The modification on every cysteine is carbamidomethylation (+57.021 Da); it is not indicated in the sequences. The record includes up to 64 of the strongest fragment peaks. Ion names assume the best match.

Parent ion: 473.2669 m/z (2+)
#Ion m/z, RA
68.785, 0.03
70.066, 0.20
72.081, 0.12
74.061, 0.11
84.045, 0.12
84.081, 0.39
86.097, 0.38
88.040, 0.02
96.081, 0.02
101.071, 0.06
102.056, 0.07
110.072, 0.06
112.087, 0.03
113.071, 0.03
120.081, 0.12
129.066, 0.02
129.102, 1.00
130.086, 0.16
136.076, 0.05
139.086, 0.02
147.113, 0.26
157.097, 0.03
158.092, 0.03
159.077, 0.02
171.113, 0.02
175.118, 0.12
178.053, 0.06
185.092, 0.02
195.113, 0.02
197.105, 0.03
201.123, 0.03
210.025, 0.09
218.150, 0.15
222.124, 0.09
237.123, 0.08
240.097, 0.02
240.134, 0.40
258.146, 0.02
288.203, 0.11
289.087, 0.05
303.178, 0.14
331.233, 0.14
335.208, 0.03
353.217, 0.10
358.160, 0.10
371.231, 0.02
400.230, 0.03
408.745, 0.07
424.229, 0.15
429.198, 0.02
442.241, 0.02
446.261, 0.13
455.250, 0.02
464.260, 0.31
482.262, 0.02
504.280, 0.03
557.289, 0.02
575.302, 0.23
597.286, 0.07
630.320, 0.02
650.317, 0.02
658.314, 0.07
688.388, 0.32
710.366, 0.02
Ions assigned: {"147.11": "y(1) +K", "218.15": "y(2) +A", "331.23": "y(3) +L", "446.26": "y(4) +D", "575.30": "y(5) +E", "688.39": "y(6) +I", "408.75": "y(7)(2+) +K", "258.15": "b(2) +EK", "371.23": "b(3) +I", "129.10": "y(1)-H2O", "130.09": "y(1)-NH3", "201.12": "y(2)-NH3", "557.29": "y(5)-H2O", "400.23": "y(7)-NH3(2+)", "240.13": "b(2)-H2O", "353.22": "b(3)-H2O", "482.26": "b(4)-H2O", "597.29": "b(5)-H2O", "710.37": "b(6)-H2O", "102.06": "a(1)", "464.26": "prec-H2O(2+)", "358.16": "internal IED", "429.20": "internal EDLA", "84.05": "immonium E-H2O", "84.08": "immonium K-NH3", "86.10": "immonium L/I", "88.04": "immonium D"}
First choice: EKIEDLAK (almost certain)
Molecular formula: C41H72N10O15 | Mass error: +1.5 ppm | Share of listed intensity explained: 68% | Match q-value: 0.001 | Source protein: Spectrin alpha chain (alpha-Spec, P13395) | Residues: 1366-1373 | Protein's organism: Drosophila melanogaster

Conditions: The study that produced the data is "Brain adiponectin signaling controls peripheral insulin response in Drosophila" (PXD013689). The analysed material came from Drosophila melanogaster. Experimental condition: material: whole larvae lysate; extract: anti-Myc immunoprecipitation. The proteins were cleaved with trypsin. Spectra were acquired on Q Exactive.